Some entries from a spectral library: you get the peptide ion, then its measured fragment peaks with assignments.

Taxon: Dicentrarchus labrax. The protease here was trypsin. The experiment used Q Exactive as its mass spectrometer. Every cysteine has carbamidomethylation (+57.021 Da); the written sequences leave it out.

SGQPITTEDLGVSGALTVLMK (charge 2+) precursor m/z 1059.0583
147.112; 0.28 [y1]
162.087; 0.10
175.119; 0.21
183.149; 0.74 [internal PI-CO]
185.092; 0.10
186.087; 0.09 [internal GQ]
187.144; 0.11 [internal IT-CO]
196.767; 0.10
197.128; 0.10 [internal IT-H2O]
201.123; 0.12 [internal TV]
209.092; 0.11
211.144; 0.31 [internal PI]
215.139; 0.23 [internal IT]
244.165; 0.09
245.077; 0.11 [internal ED]
268.165; 0.10
273.119; 0.35 [b3]
278.153; 0.18 [y2]
283.348; 0.13
294.181; 0.33 [internal PIT-H2O]
312.191; 0.43 [internal PIT]
341.181; 0.12
370.171; 0.34 [b4]
386.215; 0.56
391.236; 0.29 [y3]
431.260; 0.12
438.234; 0.12
483.255; 0.33 [b5]
490.305; 0.27 [y4]
511.287; 0.12
512.232; 0.11
542.284; 0.12 [internal PITTE]
554.294; 0.10
572.294; 0.82
591.352; 0.10 [y5]
639.297; 0.12
657.307; 0.24 [internal PITTED]
685.383; 0.32
704.436; 0.12 [y6]
755.396; 0.11
770.388; 0.12
798.461; 0.15
832.493; 0.28 [y8]
919.525; 0.77 [y9]
923.002; 0.16 [y18^2+]
935.551; 0.10
994.581; 0.20
1018.596; 0.21 [y10]
1075.618; 1.00 [y11]
1081.609; 0.13
1137.614; 0.23
1188.700; 0.32 [y12]
1196.648; 0.11
1303.724; 0.56 [y13]
1317.699; 0.17
1325.573; 0.11
1326.586; 0.12
1432.773; 0.50 [y14]
1533.813; 0.51 [y15]
1616.858; 0.14 [y16-H2O]
1634.864; 0.63 [y16]
1770.863; 0.09
1771.096; 0.11
1845.006; 0.19 [y18]
Conf.: secure, 99%

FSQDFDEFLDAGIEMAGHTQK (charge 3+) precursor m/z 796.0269
171.113; 0.17
175.119; 0.34
183.149; 0.59
185.165; 0.27
201.123; 0.16
207.113; 0.32 [a2]
211.144; 0.38
216.097; 0.13
227.102; 0.24
229.118; 0.20
232.140; 0.32
235.107; 0.24 [b2]
244.093; 0.25 [internal DAG]
245.077; 0.37
261.160; 0.13
283.349; 0.13
340.186; 0.23
344.161; 0.17
345.156; 0.16 [b3-H2O]
345.224; 0.17
376.219; 0.22 [y3]
392.145; 0.24 [internal FDE]
476.265; 0.14
507.172; 0.17 [internal DFDE]
508.255; 0.13
513.274; 0.21 [y4]
545.788; 0.15
570.298; 0.25 [y5]
572.353; 0.13
595.321; 0.21
605.303; 0.13
629.372; 0.80
641.335; 0.42 [y6]
718.392; 0.17
742.454; 0.49
772.376; 0.21 [y7]
811.440; 0.29
857.480; 0.47
880.394; 0.29
883.410; 0.18 [y8-H2O]
888.495; 0.31
898.405; 0.14
901.420; 0.51 [y8]
921.521; 0.13
958.435; 0.14
958.528; 1.00
1012.960; 0.13
1014.492; 0.12 [y9]
1023.523; 0.62
1035.569; 0.14
1057.596; 0.35
1071.523; 0.32 [y10]
1091.614; 0.14
1128.635; 0.21
1136.603; 0.20
1142.559; 0.22 [y11]
1149.599; 0.18
1158.522; 0.19
1257.583; 0.46 [y12]
1330.603; 0.18
1370.670; 0.22 [y13]
1378.678; 0.18
1380.726; 0.23
1475.791; 0.21
Conf.: secure, 99%

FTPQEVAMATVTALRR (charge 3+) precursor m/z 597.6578
158.097; 0.02
159.092; 0.03
171.112; 0.02 [internal VA]
175.119; 0.23 [y1]
176.107; 0.57
181.097; 0.04
186.091; 0.06
198.123; 0.13 [internal PQ-CO]
201.123; 0.04 [internal TV]
209.092; 0.04
221.128; 0.40 [a2]
226.118; 0.41 [internal PQ]
229.118; 0.02 [internal EV]
249.123; 0.14 [b2]
258.108; 0.05 [internal QE]
300.155; 0.03 [internal EVA]
327.166; 0.02 [internal TPQ]
338.134; 0.02
340.150; 0.03
355.161; 0.21 [internal PQE]
408.755; 0.02 [y7^2+]
411.186; 0.04
426.234; 0.03
444.274; 0.05 [y8^2+]
454.229; 0.07 [internal PQEV]
476.597; 0.05
498.314; 0.02 [y4-NH3]
509.277; 0.18
509.795; 0.07 [y9^2+]
514.952; 0.32 [y14^3+]
525.265; 0.03 [internal PQEVA]
545.313; 0.28 [y10^2+]
594.847; 0.38 [y11^2+]
599.361; 0.07 [y5-NH3]
616.387; 0.07 [y5]
650.363; 0.07 [y12-H2O^2+]
659.368; 0.89 [y12^2+]
698.430; 0.04 [y6-NH3]
705.879; 0.03
713.431; 0.02
714.390; 0.05 [y13-H2O^2+]
714.885; 0.26 [y13-NH3^2+]
715.455; 0.03 [y6]
723.397; 0.59 [y13^2+]
762.918; 0.03 [y14-H2O^2+]
763.417; 0.05 [y14-NH3^2+]
771.923; 1.00 [y14^2+]
799.478; 0.06 [y7-NH3]
816.505; 0.04 [y7]
822.449; 0.03 [y15^2+]
827.439; 0.03
870.514; 0.08 [y8-NH3]
887.542; 0.03 [y8]
915.507; 0.03
933.516; 0.02
1001.556; 0.05 [y9-NH3]
1018.580; 0.04 [y9]
1072.589; 0.07 [y10-NH3]
1089.618; 0.05 [y10]
1143.619; 0.03
1161.629; 0.02
1171.665; 0.02 [y11-NH3]
1300.708; 0.02 [y12-NH3]
1368.733; 0.03
Conf.: secure, 99%